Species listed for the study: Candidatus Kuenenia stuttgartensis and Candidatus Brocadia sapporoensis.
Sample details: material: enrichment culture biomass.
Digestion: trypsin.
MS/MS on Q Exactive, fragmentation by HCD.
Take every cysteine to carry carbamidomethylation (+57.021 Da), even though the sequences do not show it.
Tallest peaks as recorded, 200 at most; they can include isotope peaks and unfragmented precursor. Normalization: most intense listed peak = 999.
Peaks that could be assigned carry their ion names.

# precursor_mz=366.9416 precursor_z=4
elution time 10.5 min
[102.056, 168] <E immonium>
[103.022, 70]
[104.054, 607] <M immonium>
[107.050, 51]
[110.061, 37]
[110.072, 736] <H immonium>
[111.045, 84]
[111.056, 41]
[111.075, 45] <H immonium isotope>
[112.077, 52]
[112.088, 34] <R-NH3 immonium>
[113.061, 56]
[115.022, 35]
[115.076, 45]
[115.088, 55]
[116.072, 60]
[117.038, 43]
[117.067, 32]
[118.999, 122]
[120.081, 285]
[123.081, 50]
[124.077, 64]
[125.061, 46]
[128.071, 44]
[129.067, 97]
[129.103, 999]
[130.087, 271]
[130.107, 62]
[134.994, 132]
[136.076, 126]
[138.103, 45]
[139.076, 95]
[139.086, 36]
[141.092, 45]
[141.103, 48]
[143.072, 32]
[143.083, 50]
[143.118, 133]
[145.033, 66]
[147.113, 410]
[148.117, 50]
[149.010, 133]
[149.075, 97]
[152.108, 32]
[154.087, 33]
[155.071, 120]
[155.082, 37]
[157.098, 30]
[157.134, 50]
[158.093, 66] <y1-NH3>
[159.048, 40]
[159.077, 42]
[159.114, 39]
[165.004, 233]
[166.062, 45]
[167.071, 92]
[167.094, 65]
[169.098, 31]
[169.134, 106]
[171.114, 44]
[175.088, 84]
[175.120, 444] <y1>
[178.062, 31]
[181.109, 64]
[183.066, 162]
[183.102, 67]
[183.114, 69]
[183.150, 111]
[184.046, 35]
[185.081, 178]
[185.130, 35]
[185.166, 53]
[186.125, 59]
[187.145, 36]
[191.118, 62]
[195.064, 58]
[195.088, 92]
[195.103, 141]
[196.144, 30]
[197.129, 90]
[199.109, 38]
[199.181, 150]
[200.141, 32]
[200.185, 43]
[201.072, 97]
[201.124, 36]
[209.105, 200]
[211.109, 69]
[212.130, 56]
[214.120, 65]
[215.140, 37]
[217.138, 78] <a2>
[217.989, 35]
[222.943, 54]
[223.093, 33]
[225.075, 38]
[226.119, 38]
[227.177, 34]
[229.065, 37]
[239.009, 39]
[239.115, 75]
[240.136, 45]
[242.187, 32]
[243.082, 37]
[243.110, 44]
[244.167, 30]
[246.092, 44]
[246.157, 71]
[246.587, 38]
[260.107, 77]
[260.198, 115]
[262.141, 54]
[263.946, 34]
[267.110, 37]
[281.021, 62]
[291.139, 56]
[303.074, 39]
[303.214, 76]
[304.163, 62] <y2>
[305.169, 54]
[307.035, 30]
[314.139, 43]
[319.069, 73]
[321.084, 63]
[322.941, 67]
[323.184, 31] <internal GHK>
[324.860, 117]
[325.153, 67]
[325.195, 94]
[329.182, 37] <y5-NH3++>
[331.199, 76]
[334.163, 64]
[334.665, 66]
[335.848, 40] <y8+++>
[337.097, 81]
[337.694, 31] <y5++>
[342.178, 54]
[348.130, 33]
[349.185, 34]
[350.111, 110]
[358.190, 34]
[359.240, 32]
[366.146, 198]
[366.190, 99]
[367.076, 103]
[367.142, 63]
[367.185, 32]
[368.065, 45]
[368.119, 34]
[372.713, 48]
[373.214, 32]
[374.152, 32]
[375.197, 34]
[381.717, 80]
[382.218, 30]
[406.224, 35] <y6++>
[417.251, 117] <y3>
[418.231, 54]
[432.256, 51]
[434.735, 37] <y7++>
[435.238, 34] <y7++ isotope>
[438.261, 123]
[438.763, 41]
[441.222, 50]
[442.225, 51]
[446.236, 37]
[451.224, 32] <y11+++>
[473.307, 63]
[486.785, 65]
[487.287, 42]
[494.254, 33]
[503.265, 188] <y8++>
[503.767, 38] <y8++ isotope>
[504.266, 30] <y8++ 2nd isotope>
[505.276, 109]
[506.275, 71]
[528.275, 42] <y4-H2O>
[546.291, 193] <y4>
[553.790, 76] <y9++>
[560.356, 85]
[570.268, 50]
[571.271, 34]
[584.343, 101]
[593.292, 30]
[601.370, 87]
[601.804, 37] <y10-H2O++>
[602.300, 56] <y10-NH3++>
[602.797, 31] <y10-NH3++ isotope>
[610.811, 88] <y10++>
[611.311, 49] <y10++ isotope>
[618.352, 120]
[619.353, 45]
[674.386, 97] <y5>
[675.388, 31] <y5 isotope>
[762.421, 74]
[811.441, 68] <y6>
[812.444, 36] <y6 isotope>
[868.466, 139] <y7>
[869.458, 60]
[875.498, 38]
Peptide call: IMNTHGHKELER [confident, 99%]
Modifications: none | Precursor mass error: +4.7 ppm | Explained intensity: 24% | Bonds covered: 11 of 11 | Precursor neutral mass: 1463.737 Da | Stretches of unproven order: none